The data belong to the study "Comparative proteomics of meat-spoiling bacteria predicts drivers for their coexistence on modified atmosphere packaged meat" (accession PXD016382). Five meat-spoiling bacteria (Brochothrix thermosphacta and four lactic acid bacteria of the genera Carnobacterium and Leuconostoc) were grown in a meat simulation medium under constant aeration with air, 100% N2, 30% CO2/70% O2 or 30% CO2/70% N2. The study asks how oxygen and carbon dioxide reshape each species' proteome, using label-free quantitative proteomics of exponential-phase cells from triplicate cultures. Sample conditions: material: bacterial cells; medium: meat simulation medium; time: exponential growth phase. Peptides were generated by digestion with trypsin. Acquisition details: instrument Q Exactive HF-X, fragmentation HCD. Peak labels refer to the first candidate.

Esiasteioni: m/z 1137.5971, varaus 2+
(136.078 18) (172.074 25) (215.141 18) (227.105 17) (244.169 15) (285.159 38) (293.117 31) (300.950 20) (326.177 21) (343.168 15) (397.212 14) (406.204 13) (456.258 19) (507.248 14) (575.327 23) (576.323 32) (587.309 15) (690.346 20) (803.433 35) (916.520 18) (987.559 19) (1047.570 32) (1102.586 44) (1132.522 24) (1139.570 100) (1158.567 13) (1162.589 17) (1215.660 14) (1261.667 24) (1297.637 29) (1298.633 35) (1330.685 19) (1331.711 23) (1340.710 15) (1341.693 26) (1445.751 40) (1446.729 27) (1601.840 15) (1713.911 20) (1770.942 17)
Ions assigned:
987.56	y10
1102.59	y11 +D
1713.91	y16
343.17	y3-NH3
Match: DTGSSIIFITHDLGVVAGMANR
Confidence: 60%
Next best: none found
Neutral mass: 2273.180 Da